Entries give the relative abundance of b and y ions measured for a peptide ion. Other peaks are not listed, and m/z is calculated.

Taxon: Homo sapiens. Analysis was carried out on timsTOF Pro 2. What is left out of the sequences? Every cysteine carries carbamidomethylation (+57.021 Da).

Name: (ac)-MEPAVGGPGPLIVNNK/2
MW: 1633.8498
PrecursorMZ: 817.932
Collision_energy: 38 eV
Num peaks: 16
303.101 40 b2
375.199 93 y3
400.154 96 b3
471.191 33 b4
474.267 68 y4
570.259 100 b5
587.351 81 y5
700.435 44 y6
797.488 60 y7
854.509 56 y8
951.562 44 y9
1008.584 41 y10
1065.605 88 y11
1164.674 19 y12
1235.711 26 y13
1332.763 31 y14

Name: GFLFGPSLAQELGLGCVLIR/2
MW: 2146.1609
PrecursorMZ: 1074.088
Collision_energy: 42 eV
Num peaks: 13
288.203 100 y2
401.287 76 y3
660.386 85 y5
717.408 71 y6
819.440 44 b8
830.492 61 y7
1000.597 95 y9
1018.536 56 b10
1129.640 32 y10
1147.578 15 b11
1328.735 39 y12
1430.768 52 b14
1625.904 45 y15

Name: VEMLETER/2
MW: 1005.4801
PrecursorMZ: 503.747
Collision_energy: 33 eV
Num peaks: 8
229.118 33 b2
360.159 40 b3
405.209 68 y3
473.243 33 b4
534.252 65 y4
647.336 100 y5
778.376 99 y6
907.419 14 y7

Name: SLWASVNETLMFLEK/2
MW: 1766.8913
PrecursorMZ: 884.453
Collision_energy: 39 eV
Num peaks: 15
387.203 62 b3
389.239 36 y3
458.240 63 b4
536.308 84 y4
545.272 38 b5
667.348 100 y5
780.432 63 y6
881.480 73 y7
887.426 68 b8
1010.523 27 y8
1101.557 52 b10
1124.566 21 y9
1223.634 68 y10
1310.666 37 y11
1381.703 14 y12

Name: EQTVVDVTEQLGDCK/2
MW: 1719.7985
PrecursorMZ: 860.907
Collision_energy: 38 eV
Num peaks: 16
359.156 64 b3
458.225 100 b4
479.192 71 y4
557.293 59 b5
592.276 45 y5
720.334 45 y6
771.388 13 b7
849.377 38 y7
872.436 11 b8
950.425 46 y8
1001.479 52 b9
1049.493 54 y9
1164.520 41 y10
1263.589 38 y11
1362.657 11 y12
1463.705 25 y13

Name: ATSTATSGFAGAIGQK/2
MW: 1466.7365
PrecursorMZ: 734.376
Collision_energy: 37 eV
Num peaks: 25
275.171 17 y2
332.193 43 y3
361.172 19 b4
432.209 36 b5
445.277 19 y4
516.314 27 y5
533.257 24 b6
573.336 66 y6
620.289 11 b7
644.373 100 y7
677.310 16 b8
791.441 39 y8
824.378 11 b9
848.462 86 y9
895.416 16 b10
935.495 100 y10
952.437 13 b11
1023.474 28 b12
1036.542 50 y11
1107.579 26 y12
1136.558 18 b13
1193.580 12 b14
1208.627 20 y13
1295.659 7 y14
1321.638 9 b15

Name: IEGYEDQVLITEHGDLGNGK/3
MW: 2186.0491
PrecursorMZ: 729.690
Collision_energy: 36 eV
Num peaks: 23
243.134 47 b2
300.155 41 b3
488.283 71 y5
514.244 72 y10++
570.786 88 y11++
603.310 61 y6
627.328 84 y12++
660.331 100 y7
676.862 29 y13++
764.370 55 b13++
797.390 72 y8
798.405 76 y15++
862.926 81 y16++
926.433 50 y9
934.415 24 b8
944.458 49 y17++
972.969 50 y18++
1027.480 61 y10
1037.490 27 y19++
1047.499 10 b9
1140.564 24 y11
1253.648 55 y12
1352.717 18 y13